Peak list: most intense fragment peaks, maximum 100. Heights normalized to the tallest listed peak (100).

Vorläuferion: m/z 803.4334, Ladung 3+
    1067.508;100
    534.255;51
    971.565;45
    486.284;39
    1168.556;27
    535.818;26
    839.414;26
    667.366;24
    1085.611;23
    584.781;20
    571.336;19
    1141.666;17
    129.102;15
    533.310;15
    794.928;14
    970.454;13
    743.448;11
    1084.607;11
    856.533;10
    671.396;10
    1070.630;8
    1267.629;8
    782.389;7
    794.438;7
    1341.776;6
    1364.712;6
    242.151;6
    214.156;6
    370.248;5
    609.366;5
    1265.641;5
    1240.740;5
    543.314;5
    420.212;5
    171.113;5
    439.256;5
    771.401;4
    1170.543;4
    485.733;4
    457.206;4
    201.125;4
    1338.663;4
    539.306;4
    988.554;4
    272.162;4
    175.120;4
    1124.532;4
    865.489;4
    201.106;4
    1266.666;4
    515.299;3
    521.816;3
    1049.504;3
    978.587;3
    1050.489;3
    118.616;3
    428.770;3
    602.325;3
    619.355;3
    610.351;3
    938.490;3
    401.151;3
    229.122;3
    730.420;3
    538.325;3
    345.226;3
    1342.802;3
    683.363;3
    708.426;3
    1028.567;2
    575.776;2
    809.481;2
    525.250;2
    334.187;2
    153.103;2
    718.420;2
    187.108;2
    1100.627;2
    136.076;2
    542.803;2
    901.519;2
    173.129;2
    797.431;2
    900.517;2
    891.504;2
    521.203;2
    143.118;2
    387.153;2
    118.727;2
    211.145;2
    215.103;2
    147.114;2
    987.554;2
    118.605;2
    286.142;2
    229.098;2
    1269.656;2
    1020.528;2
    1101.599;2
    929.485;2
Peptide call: AGIKYPLIDVAVTPMGN(deam)GAGHAVR, confident, 99%
PTMs: deamidation on N17; Elemental formula: C107H174N30O31S; Mass error: +4.2 ppm; Matched intensity: 76%; Bonds covered: 18 of 23; Source protein: Tetrahydromethanopterin S-methyltransferase subunit H (mtrH, Q6LWY7); Location: 187-210
Interpreted peaks: 175.120 [y1], 345.226 [y3], 539.306 [y5], 610.351 [y6], 667.366 [y7], 334.187 [y7++], 782.389 [y8], 839.414 [y9], 420.212 [y9++], 970.454 [y10], 485.733 [y10++], 1067.508 [y11], 534.255 [y11++], 1168.556 [y12], 584.781 [y12++], 1267.629 [y13], 1338.663 [y14], 938.490 [y19++], 242.151 [b3], 370.248 [b4], 533.310 [b5], 743.448 [b7], 856.533 [b8], 428.770 [b8++], 971.565 [b9], 486.284 [b9++], 1070.630 [b10], 535.818 [b10++], 1141.666 [b11], 571.336 [b11++], 1240.740 [b12], 1341.776 [b13], 671.396 [b13++], 1050.489 [y11-NH3], 575.776 [y12-H2O++], 929.485 [y19-H2O++], 515.299 [b5-H2O], 214.156 [a3], 797.431 [precursor-H2O+++], 143.118 [internal GI-CO], 171.113 [internal GI], 173.129 [internal VT-CO], 187.108 [internal DV-CO], 201.125 [internal VT], 211.145 [internal PL], 215.103 [internal DV], 229.122 [internal ID], 272.162 [internal AVT], 286.142 [internal DVA], 401.151 [internal PMGN(deam)], 439.256 [internal PLID], 538.325 [internal PLIDV], 609.366 [internal PLIDVA], 136.076 [immonium Y]

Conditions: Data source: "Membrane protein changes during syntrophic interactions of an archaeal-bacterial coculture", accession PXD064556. The study covers Nitratidesulfovibrio vulgaris str. Hildenborough and Methanococcus maripaludis S2. The digesting enzyme was trypsin. Instrument = Orbitrap Exploris 480; fragmentation = HCD.